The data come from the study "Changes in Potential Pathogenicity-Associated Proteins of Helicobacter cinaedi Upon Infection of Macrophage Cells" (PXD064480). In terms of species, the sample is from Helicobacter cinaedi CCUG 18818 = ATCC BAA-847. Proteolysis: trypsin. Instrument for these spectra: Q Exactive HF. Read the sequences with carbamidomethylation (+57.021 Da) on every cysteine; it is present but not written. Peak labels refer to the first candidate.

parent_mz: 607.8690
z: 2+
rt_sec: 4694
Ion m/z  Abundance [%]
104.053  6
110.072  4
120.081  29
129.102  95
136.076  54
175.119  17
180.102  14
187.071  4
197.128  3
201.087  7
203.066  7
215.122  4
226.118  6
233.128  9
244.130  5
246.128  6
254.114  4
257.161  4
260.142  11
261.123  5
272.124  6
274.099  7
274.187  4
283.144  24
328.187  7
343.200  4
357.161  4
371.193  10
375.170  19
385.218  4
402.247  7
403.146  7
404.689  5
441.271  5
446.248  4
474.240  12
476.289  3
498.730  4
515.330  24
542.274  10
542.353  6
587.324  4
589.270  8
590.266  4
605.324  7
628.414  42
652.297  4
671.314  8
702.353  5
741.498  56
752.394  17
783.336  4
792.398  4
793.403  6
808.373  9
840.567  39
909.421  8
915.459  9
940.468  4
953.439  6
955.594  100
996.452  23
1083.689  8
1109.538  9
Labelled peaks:
ion	m/z
y1 +R	175.119
y2 +V	274.187
y3 +Q	402.247
y4 +L	515.330
y5 +I	628.414
y6 +L	741.498
y7 +V	840.567
y8 +D	955.594
y9 +K	1083.689
y9(2+)	542.353
b2 +MK	260.142
b3 +D	375.170
b4 +V	474.240
b5 +L	587.324
y2-17	257.161
y3-17	385.218
b3-18	357.161
int. KD	244.130
int. DVL	328.187
int. KDV	343.200
int. DVLI	441.271
immonium M	104.053
Likeliest peptide: MKDVLILQVR
ID confidence: 0.99
Modified residues: none
Formula: C54H99N15O14S
Monoisotopic mass: 1213.7217 Da
Precursor mass error: +1.5 ppm
Intensity explained: 45%
Bond coverage: 9 of 9
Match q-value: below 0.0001
Protein's organism: Helicobacter cinaedi
Precursor neutral mass: 1213.723 Da
Order not fixed by the main ion series: none